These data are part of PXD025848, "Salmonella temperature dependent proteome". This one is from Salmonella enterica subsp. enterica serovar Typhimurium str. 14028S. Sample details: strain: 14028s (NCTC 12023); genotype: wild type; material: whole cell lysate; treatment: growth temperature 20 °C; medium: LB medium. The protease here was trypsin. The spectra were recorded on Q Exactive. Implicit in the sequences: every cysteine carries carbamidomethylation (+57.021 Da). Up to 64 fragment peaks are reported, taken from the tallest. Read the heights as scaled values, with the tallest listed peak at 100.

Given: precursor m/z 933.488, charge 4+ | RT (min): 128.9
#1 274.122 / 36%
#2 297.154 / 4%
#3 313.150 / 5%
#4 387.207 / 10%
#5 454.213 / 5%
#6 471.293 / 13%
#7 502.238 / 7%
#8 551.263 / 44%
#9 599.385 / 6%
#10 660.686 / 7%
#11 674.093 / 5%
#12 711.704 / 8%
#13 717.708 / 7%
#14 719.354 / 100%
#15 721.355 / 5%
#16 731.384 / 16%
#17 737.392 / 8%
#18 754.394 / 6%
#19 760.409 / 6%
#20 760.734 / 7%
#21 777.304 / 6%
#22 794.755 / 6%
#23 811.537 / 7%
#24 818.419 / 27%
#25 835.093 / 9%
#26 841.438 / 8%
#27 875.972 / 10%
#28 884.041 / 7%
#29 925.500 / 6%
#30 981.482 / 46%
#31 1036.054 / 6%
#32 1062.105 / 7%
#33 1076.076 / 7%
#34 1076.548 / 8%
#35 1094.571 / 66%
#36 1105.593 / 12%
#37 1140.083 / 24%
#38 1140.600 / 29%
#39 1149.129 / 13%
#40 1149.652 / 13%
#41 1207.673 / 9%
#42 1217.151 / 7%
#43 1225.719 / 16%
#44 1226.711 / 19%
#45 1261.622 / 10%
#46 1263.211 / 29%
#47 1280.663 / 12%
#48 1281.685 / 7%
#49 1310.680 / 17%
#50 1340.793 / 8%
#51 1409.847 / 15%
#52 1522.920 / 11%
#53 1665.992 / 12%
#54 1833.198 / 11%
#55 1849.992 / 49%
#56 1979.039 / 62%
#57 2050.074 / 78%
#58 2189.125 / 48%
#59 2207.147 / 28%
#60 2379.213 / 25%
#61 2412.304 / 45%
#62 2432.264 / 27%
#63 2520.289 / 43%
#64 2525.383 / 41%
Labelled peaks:
454.21: b5
551.26: y4
717.71: b21^3
719.35: y6
737.39: b8
760.41: b23^3
818.42: y7
841.44: y16^2
875.97: b17^2
925.50: b18^2
981.48: y8
1076.08: b21^2
1094.57: y9
1140.08: b23^2
1217.15: b25-H2O^2
1280.66: y11
1310.68: b27-NH3^2
1849.99: b18
1979.04: b19
2050.07: b20
2520.29: b26-H2O
Ranked matches:
* GGTTHLGLPVFNTVREAVEATGATASVIYVPAPFCK (90%)
Mods: only the fixed ones; Intensity explained: 51%; Bonds covered: 14 of 35; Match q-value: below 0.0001; Observed mass: 3729.923 Da; Residues the ladder does not order: G1-H5, L6-L8, P9-A17, G22-A23, T24-A25, S26-V27, P31-A32, P33-K36
Likely co-fragmented peptide: CIIDSSGDALTAALALGDIELVKPNLK [z=3] - b2 274.12, b3 387.21, y4 471.29, y5 599.39, y7 811.54, y11 1225.72, y14 1522.92